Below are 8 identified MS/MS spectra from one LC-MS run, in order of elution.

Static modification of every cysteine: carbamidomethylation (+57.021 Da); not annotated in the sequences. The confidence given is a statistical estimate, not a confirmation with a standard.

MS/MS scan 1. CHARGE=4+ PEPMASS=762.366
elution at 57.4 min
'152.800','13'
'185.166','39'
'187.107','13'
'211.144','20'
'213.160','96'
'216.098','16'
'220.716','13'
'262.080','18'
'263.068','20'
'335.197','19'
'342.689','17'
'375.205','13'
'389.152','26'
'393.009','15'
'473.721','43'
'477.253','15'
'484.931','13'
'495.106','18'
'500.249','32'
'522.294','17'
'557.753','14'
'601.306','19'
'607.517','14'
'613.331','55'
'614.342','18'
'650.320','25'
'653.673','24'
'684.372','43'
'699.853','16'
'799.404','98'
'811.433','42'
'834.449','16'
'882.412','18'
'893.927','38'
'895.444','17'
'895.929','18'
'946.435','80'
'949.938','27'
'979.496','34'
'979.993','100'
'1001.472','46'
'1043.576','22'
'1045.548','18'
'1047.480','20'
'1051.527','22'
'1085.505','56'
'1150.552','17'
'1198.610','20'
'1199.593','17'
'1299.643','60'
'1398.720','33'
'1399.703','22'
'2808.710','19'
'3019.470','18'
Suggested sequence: RVEDLADM(ox)VSQCDIVTINCPLHESTK [99%]
Ions assigned:
'152.800','13' [?]
'185.166','39' [IV-28 internal]
'187.107','13' [VS internal]
'211.144','20' [PL internal]
'213.160','96' [IV internal]
'216.098','16' [SQ internal]
'220.716','13' [?]
'262.080','18' [?]
'263.068','20' [?]
'335.197','19' [y3]
'342.689','17' [b6(2+)]
'375.205','13' [?]
'389.152','26' [CDI internal]
'393.009','15' [?]
'473.721','43' [b8(2+)]
'477.253','15' [?]
'484.931','13' [?]
'495.106','18' [?]
'500.249','32' [b4]
'522.294','17' [?]
'557.753','14' [b10-18(2+)]
'601.306','19' [y5]
'607.517','14' [?]
'613.331','55' [b5]
'614.342','18' [?]
'650.320','25' [y11(2+)]
'653.673','24' [?]
'684.372','43' [b6]
'699.853','16' [y12(2+)]
'799.404','98' [b7]
'811.433','42' [y7]
'834.449','16' [?]
'882.412','18' [?]
'893.927','38' [y15(2+)]
'895.444','17' [?]
'895.929','18' [?]
'946.435','80' [b8]
'949.938','27' [?]
'979.496','34' [?]
'979.993','100' [?]
'1001.472','46' [y17(2+)]
'1043.576','22' [?]
'1045.548','18' [?]
'1047.480','20' [?]
'1051.527','22' [?]
'1085.505','56' [y9]
'1150.552','17' [?]
'1198.610','20' [y10]
'1199.593','17' [?]
'1299.643','60' [y11]
'1398.720','33' [y12]
'1399.703','22' [?]
'2808.710','19' [?]
'3019.470','18' [?]

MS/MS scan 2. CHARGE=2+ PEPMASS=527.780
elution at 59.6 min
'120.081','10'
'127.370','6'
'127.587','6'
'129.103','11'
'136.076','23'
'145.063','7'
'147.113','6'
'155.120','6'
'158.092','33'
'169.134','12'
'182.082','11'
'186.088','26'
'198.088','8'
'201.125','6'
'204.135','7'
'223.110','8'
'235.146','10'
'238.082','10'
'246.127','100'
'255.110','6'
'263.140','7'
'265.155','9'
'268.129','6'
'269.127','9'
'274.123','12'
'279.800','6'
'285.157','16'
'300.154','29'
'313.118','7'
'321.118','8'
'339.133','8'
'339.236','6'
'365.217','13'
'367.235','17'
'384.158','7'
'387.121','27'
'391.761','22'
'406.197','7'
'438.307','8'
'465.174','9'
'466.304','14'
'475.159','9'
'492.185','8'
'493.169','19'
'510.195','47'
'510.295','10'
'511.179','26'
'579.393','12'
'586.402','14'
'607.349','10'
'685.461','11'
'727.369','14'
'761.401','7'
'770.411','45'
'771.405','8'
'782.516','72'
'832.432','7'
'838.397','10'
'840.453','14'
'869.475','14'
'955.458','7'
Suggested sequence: NAVYELFAK [99%]
Ions assigned:
'120.081','10' [immonium F]
'127.370','6' [?]
'127.587','6' [?]
'129.103','11' [y1-18]
'136.076','23' [immonium Y]
'145.063','7' [?]
'147.113','6' [y1]
'155.120','6' [?]
'158.092','33' [a2]
'169.134','12' [?]
'182.082','11' [?]
'186.088','26' [b2]
'198.088','8' [?]
'201.125','6' [y2-17]
'204.135','7' [?]
'223.110','8' [?]
'235.146','10' [?]
'238.082','10' [?]
'246.127','100' [?]
'255.110','6' [?]
'263.140','7' [?]
'265.155','9' [?]
'268.129','6' [b3-17]
'269.127','9' [?]
'274.123','12' [?]
'279.800','6' [?]
'285.157','16' [b3]
'300.154','29' [?]
'313.118','7' [?]
'321.118','8' [?]
'339.133','8' [?]
'339.236','6' [?]
'365.217','13' [y3]
'367.235','17' [?]
'384.158','7' [?]
'387.121','27' [?]
'391.761','22' [?]
'406.197','7' [YEL internal]
'438.307','8' [?]
'465.174','9' [?]
'466.304','14' [?]
'475.159','9' [?]
'492.185','8' [?]
'493.169','19' [?]
'510.195','47' [?]
'510.295','10' [?]
'511.179','26' [?]
'579.393','12' [?]
'586.402','14' [?]
'607.349','10' [y5]
'685.461','11' [?]
'727.369','14' [?]
'761.401','7' [?]
'770.411','45' [y6]
'771.405','8' [?]
'782.516','72' [?]
'832.432','7' [?]
'838.397','10' [?]
'840.453','14' [?]
'869.475','14' [y7]
'955.458','7' [?]

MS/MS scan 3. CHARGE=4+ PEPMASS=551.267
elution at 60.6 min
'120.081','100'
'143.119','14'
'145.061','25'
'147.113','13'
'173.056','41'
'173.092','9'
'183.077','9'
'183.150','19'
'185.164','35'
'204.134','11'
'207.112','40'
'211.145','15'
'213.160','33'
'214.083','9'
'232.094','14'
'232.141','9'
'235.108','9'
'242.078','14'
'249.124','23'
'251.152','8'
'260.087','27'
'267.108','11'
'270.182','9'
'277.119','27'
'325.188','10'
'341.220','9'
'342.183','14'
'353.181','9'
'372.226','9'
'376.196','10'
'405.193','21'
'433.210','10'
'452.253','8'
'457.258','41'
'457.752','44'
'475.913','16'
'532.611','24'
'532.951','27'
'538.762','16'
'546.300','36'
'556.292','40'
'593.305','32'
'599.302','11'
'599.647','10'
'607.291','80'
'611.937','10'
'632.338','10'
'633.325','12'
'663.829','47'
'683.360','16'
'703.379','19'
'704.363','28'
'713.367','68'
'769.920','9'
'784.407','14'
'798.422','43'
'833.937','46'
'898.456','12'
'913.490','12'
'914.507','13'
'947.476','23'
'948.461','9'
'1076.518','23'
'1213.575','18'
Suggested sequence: DGSFEAGIVIHEYTHGLSNR [99%]
Ions assigned:
'120.081','100' [immonium F]
'143.119','14' [?]
'145.061','25' [a2]
'147.113','13' [?]
'173.056','41' [b2]
'173.092','9' [?]
'183.077','9' [?]
'183.150','19' [?]
'185.164','35' [IV-28 internal]
'204.134','11' [?]
'207.112','40' [SF-28 internal]
'211.145','15' [?]
'213.160','33' [IV internal]
'214.083','9' [?]
'232.094','14' [a3]
'232.141','9' [?]
'235.108','9' [SF internal]
'242.078','14' [b3-18]
'249.124','23' [FE-28 internal]
'251.152','8' [IH internal]
'260.087','27' [b3]
'267.108','11' [HE internal]
'270.182','9' [GIV internal]
'277.119','27' [FE internal]
'325.188','10' [?]
'341.220','9' [AGIV internal]
'342.183','14' [y6(2+)]
'353.181','9' [?]
'372.226','9' [?]
'376.196','10' [y3]
'405.193','21' [y10(3+)]
'433.210','10' [?]
'452.253','8' [?]
'457.258','41' [?]
'457.752','44' [?]
'475.913','16' [y12(3+)]
'532.611','24' [y14(3+)]
'532.951','27' [?]
'538.762','16' [y9(2+)]
'546.300','36' [y5]
'556.292','40' [y15(3+)]
'593.305','32' [?]
'599.302','11' [y16(3+)]
'599.647','10' [?]
'607.291','80' [y10(2+)]
'611.937','10' [?]
'632.338','10' [?]
'633.325','12' [?]
'663.829','47' [y11(2+)]
'683.360','16' [y6]
'703.379','19' [?]
'704.363','28' [y12-18(2+)]
'713.367','68' [y12(2+)]
'769.920','9' [y13(2+)]
'784.407','14' [y7]
'798.422','43' [y14(2+)]
'833.937','46' [y15(2+)]
'898.456','12' [y16(2+)]
'913.490','12' [?]
'914.507','13' [?]
'947.476','23' [y8]
'948.461','9' [b18-18(2+)]
'1076.518','23' [y9]
'1213.575','18' [y10]

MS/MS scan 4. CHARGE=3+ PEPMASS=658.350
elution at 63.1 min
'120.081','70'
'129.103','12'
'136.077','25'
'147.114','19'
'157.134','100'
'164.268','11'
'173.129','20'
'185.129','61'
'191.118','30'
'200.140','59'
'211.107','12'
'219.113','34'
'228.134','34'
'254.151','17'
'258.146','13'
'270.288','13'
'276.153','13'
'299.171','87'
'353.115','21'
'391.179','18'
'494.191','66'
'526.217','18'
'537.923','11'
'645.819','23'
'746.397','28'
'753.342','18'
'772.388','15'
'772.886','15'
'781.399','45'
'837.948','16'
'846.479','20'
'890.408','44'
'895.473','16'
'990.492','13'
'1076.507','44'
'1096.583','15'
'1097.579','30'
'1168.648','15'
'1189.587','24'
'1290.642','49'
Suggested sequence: ALNIATVTLSVHQYADEK [99%]
Ions assigned:
'120.081','70' [?]
'129.103','12' [y1-18]
'136.077','25' [immonium Y]
'147.114','19' [y1]
'157.134','100' [a2]
'164.268','11' [?]
'173.129','20' [?]
'185.129','61' [b2]
'191.118','30' [?]
'200.140','59' [LN-28 internal]
'211.107','12' [?]
'219.113','34' [?]
'228.134','34' [LN internal]
'254.151','17' [?]
'258.146','13' [y2-18]
'270.288','13' [?]
'276.153','13' [y2]
'299.171','87' [b3]
'353.115','21' [?]
'391.179','18' [y3]
'494.191','66' [?]
'526.217','18' [?]
'537.923','11' [?]
'645.819','23' [y11(2+)]
'746.397','28' [?]
'753.342','18' [y6]
'772.388','15' [y14-18(2+)]
'772.886','15' [y14-17(2+)]
'781.399','45' [y14(2+)]
'837.948','16' [y15(2+)]
'846.479','20' [?]
'890.408','44' [y7]
'895.473','16' [?]
'990.492','13' [?]
'1076.507','44' [y9]
'1096.583','15' [?]
'1097.579','30' [?]
'1168.648','15' [?]
'1189.587','24' [y10]
'1290.642','49' [y11]

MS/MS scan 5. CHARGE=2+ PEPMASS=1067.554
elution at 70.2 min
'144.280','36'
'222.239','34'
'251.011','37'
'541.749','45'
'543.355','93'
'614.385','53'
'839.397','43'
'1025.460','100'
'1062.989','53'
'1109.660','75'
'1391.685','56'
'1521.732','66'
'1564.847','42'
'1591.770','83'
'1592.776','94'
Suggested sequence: (pyro)-QLIDRDDADGPLVEAPSLVK [90%]
Ions assigned:
'144.280','36' [?]
'222.239','34' [?]
'251.011','37' [?]
'541.749','45' [b10(2+)]
'543.355','93' [y5]
'614.385','53' [y6]
'839.397','43' [b7]
'1025.460','100' [b9]
'1062.989','53' [?]
'1109.660','75' [y11]
'1391.685','56' [b13]
'1521.732','66' [?]
'1564.847','42' [?]
'1591.770','83' [b15]
'1592.776','94' [b15 isotope]

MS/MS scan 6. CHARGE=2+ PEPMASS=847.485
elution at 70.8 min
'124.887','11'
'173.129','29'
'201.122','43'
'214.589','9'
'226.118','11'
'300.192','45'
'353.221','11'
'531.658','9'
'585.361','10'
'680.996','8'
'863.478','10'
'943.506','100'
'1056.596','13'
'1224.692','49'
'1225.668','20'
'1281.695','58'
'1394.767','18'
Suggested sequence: TVVLGPAIPAAWAGGSVK [90%]
Ions assigned:
'124.887','11' [?]
'173.129','29' [a2]
'201.122','43' [b2]
'214.589','9' [?]
'226.118','11' [GPA internal]
'300.192','45' [b3]
'353.221','11' [AIPA internal]
'531.658','9' [?]
'585.361','10' [?]
'680.996','8' [?]
'863.478','10' [?]
'943.506','100' [y10]
'1056.596','13' [y11]
'1224.692','49' [y13]
'1225.668','20' [?]
'1281.695','58' [y14]
'1394.767','18' [y15]

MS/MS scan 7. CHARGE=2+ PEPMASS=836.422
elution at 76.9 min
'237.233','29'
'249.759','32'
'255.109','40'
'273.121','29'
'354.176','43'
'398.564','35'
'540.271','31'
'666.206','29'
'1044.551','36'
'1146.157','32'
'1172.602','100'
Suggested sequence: AGGSVQGAVEYLLSHPS [90%]
Ions assigned:
'237.233','29' [?]
'249.759','32' [?]
'255.109','40' [b4-18]
'273.121','29' [b4]
'354.176','43' [b5-18]
'398.564','35' [?]
'540.271','31' [y5]
'666.206','29' [?]
'1044.551','36' [y9]
'1146.157','32' [?]
'1172.602','100' [y11]

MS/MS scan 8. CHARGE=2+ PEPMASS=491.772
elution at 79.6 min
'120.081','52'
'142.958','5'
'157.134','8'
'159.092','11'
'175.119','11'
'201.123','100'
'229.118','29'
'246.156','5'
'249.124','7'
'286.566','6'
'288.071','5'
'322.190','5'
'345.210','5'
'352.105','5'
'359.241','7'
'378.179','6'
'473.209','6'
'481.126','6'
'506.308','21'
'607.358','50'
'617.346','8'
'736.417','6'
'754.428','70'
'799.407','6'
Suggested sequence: DLFTFLAR [99%]
Ions assigned:
'120.081','52' [immonium F]
'142.958','5' [?]
'157.134','8' [?]
'159.092','11' [?]
'175.119','11' [y1]
'201.123','100' [a2]
'229.118','29' [b2]
'246.156','5' [y2]
'249.124','7' [FT internal]
'286.566','6' [?]
'288.071','5' [?]
'322.190','5' [?]
'345.210','5' [?]
'352.105','5' [?]
'359.241','7' [y3]
'378.179','6' [?]
'473.209','6' [?]
'481.126','6' [?]
'506.308','21' [y4]
'607.358','50' [y5]
'617.346','8' [?]
'736.417','6' [y6-18]
'754.428','70' [y6]
'799.407','6' [?]

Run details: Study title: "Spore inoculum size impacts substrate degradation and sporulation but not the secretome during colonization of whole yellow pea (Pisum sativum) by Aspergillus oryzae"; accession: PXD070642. Species listed for the study: Lathyrus oleraceus and Aspergillus oryzae RIB40. Sample details: material: aqueous extract of colonized pea; time: 7 days; medium: whole yellow pea (solid-state fermentation). Enzyme used for proteolysis: trypsin. The instrument in this experiment was Orbitrap Exploris 480.